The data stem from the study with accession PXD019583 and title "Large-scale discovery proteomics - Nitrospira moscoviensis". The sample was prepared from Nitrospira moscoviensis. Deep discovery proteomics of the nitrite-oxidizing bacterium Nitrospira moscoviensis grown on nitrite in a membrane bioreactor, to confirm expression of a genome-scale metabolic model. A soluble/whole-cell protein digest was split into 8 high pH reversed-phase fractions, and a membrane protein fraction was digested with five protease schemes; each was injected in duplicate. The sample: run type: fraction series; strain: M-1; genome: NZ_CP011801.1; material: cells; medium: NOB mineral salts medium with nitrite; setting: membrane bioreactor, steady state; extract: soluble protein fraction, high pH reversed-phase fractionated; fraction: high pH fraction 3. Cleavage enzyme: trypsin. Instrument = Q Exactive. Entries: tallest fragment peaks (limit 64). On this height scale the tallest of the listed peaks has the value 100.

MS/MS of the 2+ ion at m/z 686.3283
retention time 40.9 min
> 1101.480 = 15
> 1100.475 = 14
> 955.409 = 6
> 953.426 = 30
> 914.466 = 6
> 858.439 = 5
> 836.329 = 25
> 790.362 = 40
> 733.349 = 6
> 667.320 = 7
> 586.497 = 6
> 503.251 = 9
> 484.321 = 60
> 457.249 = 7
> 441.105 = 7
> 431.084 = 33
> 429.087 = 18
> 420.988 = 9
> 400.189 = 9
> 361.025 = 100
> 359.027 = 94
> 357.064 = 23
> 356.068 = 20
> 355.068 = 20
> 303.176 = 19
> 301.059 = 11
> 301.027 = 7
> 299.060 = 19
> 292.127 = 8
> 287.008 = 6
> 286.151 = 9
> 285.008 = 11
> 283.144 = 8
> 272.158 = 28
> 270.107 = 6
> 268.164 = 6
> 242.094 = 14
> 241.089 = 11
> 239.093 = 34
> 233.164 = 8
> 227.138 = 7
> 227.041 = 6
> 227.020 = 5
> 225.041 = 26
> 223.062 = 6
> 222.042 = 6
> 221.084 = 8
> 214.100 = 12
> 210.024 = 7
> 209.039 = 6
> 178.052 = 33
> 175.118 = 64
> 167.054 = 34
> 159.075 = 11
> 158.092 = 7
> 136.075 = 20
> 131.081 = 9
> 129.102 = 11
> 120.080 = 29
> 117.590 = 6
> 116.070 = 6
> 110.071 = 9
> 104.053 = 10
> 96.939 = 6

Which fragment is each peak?
120.080,imm. F
131.081,a2
136.075,imm. Y
158.092,y1-NH3
159.075,b2
175.118,y1
272.158,b3
286.151,y2-NH3
303.176,y2
503.251,y4
733.349,y6
790.362,y7
953.426,y8

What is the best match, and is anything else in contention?
* SAIFYGTEAEQR	firm

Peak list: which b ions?
b2 and b3.

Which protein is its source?
Peptide methionine sulfoxide reductase MsrA (msrA, A0A0K2GK10), residues 128 to 139.

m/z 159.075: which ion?
Identity of m/z 159.075: b2 - the first 2 residues (SA), charge 1+.